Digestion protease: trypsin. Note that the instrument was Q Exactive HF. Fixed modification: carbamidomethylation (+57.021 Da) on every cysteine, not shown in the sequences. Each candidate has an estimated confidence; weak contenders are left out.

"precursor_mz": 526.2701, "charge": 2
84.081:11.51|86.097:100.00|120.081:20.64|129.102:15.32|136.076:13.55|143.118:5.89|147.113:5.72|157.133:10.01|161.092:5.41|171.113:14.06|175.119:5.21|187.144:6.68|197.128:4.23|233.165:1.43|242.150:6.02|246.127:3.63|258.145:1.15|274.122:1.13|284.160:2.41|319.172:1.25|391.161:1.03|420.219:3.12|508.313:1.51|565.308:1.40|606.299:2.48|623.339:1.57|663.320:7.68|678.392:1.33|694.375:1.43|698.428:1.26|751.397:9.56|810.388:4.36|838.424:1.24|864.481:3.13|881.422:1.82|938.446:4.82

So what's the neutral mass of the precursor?
Evaluating 2 × (m/z − 1.00728) gives 1050.526 Da.

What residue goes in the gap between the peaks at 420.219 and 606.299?
The two peaks differ by 186.080; this matches tryptophan (W), residue mass 186.079.

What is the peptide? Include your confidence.
1. IGAFGWTGSR (prob. 99%)

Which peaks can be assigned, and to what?
86.097: immonium L/I, 120.081: immonium F, 143.118: a2, 171.113: b2, 175.119: y1, 242.150: b3, 319.172: y3, 420.219: y4, 606.299: y5, 663.320: y6, 810.388: y7, 881.422: y8, 938.446: y9

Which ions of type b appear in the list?
b2 and b3.

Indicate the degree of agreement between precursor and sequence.
Compared with the calculated m/z (526.2696), the error amounts to +0.9 ppm.

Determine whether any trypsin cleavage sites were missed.
None.